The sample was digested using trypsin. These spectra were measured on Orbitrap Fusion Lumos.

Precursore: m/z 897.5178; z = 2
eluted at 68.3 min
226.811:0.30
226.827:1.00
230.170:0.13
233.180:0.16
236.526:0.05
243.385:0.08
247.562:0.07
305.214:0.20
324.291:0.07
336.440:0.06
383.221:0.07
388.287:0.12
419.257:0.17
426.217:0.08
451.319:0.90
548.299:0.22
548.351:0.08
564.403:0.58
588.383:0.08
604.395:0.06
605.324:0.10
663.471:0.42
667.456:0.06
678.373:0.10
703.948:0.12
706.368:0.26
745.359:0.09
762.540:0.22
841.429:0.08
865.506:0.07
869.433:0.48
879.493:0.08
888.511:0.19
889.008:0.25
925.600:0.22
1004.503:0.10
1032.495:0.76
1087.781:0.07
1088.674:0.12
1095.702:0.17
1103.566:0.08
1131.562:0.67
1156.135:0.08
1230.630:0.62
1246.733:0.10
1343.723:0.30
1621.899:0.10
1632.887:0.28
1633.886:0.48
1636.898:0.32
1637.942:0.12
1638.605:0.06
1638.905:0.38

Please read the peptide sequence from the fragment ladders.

The precursor m/z of 897.5178 at charge 2+ translates to a neutral mass of 1793.021 Da.

y ions in order from the C-terminus, measured from water plus a proton (19.018):
y1 451.319: +432.301 = K(+304.21)
y2 564.403: +113.084 = L/I
y3 663.471: +99.068 = V
y4 762.540: +99.069 = V
y5 925.600: +163.060 = Y
y6 1088.674: +163.074 = Y
y8 1246.733: +158.059 = tentatively A + S, or G + T, order unknown
Delta (MH+ - last y): 547.30 = tentatively D + Q, or E + N, or G + W, after taking off the terminal +304.21, order unknown

b ladder from the N-terminus, baseline proton = 1.007:
b1 419.257: +418.250 = N with the terminal +304.21
b2 548.299: +129.042 = E
b3 605.324: +57.025 = G
b4 706.368: +101.044 = T
b5 869.433: +163.065 = Y
b6 1032.495: +163.062 = Y
b7 1131.562: +99.067 = V
b8 1230.630: +99.068 = V
b9 1343.723: +113.093 = L/I
Subtracting water and the last b ion from MH+: 432.29 = K(+304.21)

The sequence assigned to this spectrum is (+304.21)-NEGTYYVVIK(+304.21), and its computed mass is 1793.022 Da. The ladders do not distinguish L from I.

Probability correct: 99%
Matched peaks:
intact tag	305.21
b1+	419.26
y1+	451.32
b2+	548.30
y2+	564.40
b3+	605.32
y3+	663.47
a4+	678.37
b4+	706.37
y4+	762.54
b5+	869.43
precursor-H2O++	888.51
precursor-NH3++	889.01
y5+	925.60
a6+	1004.50
b6+	1032.50
y6+	1088.67
a7+	1103.57
b7+	1131.56
b8+	1230.63
y8+	1246.73
b9+	1343.72